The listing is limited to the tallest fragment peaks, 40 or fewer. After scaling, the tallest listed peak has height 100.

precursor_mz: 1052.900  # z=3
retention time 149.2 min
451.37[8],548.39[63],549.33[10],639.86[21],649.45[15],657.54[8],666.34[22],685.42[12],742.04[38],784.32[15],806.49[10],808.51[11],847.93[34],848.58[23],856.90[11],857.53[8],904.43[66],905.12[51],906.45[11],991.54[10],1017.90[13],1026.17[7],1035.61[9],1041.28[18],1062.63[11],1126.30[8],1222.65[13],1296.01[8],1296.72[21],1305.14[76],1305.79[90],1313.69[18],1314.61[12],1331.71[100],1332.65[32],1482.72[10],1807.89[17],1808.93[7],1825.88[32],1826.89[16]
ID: [TMTpro]-VLQQFAAC[Carbamidomethyl]FLETLPAQEEQTPK[TMTpro] (0.90)
Mods: a TMTpro tag on the N-terminus, carbamidomethylation on C8 and a TMTpro tag on K22; Elemental formula: C130[13C]14H228N30[15N]4O42S; Calculated mass: 3155.6822 Da; Explained intensity: 70%; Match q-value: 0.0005; Residues whose order the peaks leave open: V1-A6, P14-Q16, E18-Q19
Explained peaks:
451.37 y1
548.39 y2
649.45 y3
906.45 y5
1035.61 y6
1331.71 y9
666.34 y9²⁺
991.54 b6
1062.63 b7
1222.65 b8
685.42 b9²⁺
1482.72 b10
742.04 b10²⁺
806.49 b11²⁺
856.90 b12²⁺
1825.88 b13
1126.30 b17²⁺
1305.14 b20²⁺
1313.69 y9-H2O
657.54 y9-H2O²⁺
847.93 b12-H2O²⁺
1807.89 b13-H2O
904.43 b13-H2O²⁺
549.33 y2 isotope
1314.61 y9-H2O isotope
1332.65 y9 isotope
1826.89 b13 isotope

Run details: organism=Homo sapiens. Sample conditions: strain: HEK293A; material: cells; extract: streptavidin pulldown of biotinylated proteins; multiplexed conditions: Galphaq(Q209L)-TurboID, Galphaq(wild type)-TurboID, TurboID-CaaX control. Proteins were subjected to digestion with trypsin. Note that the data were acquired on Orbitrap Fusion with CID fragmentation. Fragment tolerance: 0.5 m/z.